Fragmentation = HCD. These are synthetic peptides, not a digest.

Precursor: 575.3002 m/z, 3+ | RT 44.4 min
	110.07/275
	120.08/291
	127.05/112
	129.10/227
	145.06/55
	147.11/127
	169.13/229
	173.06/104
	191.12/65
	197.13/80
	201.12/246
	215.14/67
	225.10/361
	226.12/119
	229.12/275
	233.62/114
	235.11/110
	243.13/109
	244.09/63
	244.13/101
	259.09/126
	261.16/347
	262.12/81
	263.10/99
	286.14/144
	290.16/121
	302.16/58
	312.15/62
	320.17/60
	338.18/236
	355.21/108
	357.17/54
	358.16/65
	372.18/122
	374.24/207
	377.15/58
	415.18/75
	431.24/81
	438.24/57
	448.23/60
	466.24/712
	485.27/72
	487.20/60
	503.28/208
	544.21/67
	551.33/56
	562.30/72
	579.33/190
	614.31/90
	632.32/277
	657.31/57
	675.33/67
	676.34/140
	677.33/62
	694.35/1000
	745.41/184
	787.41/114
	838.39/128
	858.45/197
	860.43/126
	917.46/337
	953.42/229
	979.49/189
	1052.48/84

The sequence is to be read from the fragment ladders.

Precursor neutral mass is 1722.879 Da (m/z 575.3002, charge state 3+).

The y ladder begins at 19.018 (water plus a proton) and is read from the C-terminus:
y1 147.11: +128.09 = K
y2 261.16: +114.05 = N
y3 374.24: +113.08 = L/I
y4 503.28: +129.04 = E
y5 632.32: +129.04 = E
y6 745.41: +113.09 = L/I
y7 860.43: +115.02 = D
y8 917.46: +57.03 = G
Whole peptide (MH+) minus the last y ion: 806.43 = a stretch that the mass alone does not identify

b ladder from the N-terminus, baseline proton = 1.007:
b2 225.10: +224.09 = a gap, perhaps H + S
b3 338.18: +113.08 = L/I
b4 466.24: +128.06 = Q
b5 579.33: +113.09 = L/I
b6 694.35: +115.02 = D
b(n) 979.49: +285.14 = a gap, perhaps E + R, or V + W

Across the two ladders, b 694.35 to the complement of y 917.46: 113.08 = L/I

So far the sequence reads (224.09 Da)LQLDLGDLEELNK, with masses in place of the unread parts. Any L could be I.

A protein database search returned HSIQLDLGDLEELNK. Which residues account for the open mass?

224.09 Da is HS, whose residues add up to 224.091.
Calculated mass 1722.879 Da; observed 1722.879 Da.

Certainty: confident, 99%
Interpreted peaks: {"b6": 694.35, "b4": 466.24, "b2": 225.10, "y2": 261.16, "y8": 917.46, "y5": 632.32, "Imm-H": 110.07, "int(LD)": 229.12, "int(SI)": 201.12, "b3": 338.18, "y1-H2O": 129.10, "y4": 503.28, "y3": 374.24, "b5": 579.33, "b9": 979.49, "y6": 745.41, "int(DLG)": 286.14, "b6-H2O": 676.34, "y1": 147.11, "int(EE)": 259.09, "y7": 860.43, "int(LEE)": 372.18, "b5^2+": 290.16, "b4^2+": 233.62, "int(LE)": 243.13, "int(GD)": 173.06, "y2-NH3": 244.13, "y5-H2O": 614.31, "int(GDLE)": 415.18, "y4-H2O": 485.27, "b5-NH3": 562.30, "int(LE-CO)": 215.14, "int(DLE)": 358.16, "b6-NH3": 677.33, "b3-H2O": 320.17, "b4-H2O": 448.23, "int(DLEE)": 487.20, "a4": 438.24, "a5": 551.33, "int(GD-CO)": 145.06, "int(QLD)": 357.17}